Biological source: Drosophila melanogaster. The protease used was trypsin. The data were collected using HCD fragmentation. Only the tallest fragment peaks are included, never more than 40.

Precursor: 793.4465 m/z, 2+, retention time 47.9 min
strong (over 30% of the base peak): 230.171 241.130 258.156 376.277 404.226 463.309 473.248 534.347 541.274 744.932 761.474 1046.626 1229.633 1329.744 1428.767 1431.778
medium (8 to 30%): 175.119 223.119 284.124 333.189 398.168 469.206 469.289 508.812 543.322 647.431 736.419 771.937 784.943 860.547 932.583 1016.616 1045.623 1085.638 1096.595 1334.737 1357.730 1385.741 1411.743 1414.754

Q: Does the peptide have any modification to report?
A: Yes: a TMT 6/10/11-plex tag on K13.

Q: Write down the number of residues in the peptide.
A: A total of 13 residues.

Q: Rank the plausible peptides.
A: TRPADNAVNLASK(+229.16)
Certainty: confident
Next best: none

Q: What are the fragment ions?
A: [(230.171, "intact tag"), (241.130, "b2-NH3"), (541.274, "b5"), (463.309, "y2"), (258.156, "b2"), (376.277, "y1"), (761.474, "y5"), (534.347, "y3"), (284.124, "internal PAD"), (1045.623, "y8"), (784.943, "parent-NH3^2"), (469.206, "internal PADNA"), (647.431, "y4"), (398.168, "internal PADN"), (860.547, "y6")]

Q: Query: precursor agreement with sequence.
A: The theoretical value, m/z 793.4466, yields a relative error of -0.1 ppm.

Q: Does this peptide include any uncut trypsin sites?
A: Missed cleavages: none.